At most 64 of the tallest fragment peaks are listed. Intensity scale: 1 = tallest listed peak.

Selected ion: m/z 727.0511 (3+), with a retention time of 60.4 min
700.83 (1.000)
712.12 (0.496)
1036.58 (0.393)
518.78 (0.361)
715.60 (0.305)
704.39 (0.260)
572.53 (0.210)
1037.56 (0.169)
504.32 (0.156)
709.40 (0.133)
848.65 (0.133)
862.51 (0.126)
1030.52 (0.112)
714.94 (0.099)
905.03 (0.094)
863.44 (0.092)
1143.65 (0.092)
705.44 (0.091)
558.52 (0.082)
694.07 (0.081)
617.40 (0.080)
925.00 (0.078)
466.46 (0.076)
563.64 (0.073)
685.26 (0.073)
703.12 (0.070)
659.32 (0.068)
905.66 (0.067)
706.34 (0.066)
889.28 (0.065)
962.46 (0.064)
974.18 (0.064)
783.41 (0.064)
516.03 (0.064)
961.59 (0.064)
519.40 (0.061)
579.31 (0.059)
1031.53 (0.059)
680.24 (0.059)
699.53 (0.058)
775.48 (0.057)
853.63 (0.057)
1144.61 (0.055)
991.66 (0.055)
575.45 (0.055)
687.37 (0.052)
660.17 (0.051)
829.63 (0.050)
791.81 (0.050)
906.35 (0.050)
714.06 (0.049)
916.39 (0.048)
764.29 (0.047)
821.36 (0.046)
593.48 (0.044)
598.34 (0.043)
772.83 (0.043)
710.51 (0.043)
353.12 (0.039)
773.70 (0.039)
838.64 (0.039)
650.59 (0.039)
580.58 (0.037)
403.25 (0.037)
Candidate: EQILLQK(cam)DYESASLTEVR [0.15]; else EQILLQKDYE(cam)SASLTEVR [0.10]; else EQILLQKD(cam)YESASLTEVR [0.10]; else other [0.65]
Same sequence; the site is what is uncertain.
Observed mass: 2178.131 Da
Identified fragments (first sequence):
ion	m/z
y6	704.39
y4	504.32
y14^2	848.65
y8	862.51
y15^2	905.03
y6 13C	705.44
b11-18^2	694.07
y5	617.40
b11^2	703.12
y16^2	961.59
y7	775.48
y9	991.66
b14^2	838.64
y3	403.25

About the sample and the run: Species of origin: Mus musculus. Proteins were subjected to digestion with trypsin. The instrument was LTQ Orbitrap Elite, and the fragmentation method was CID. Fragments were measured at unit resolution, so match them within 0.5 m/z.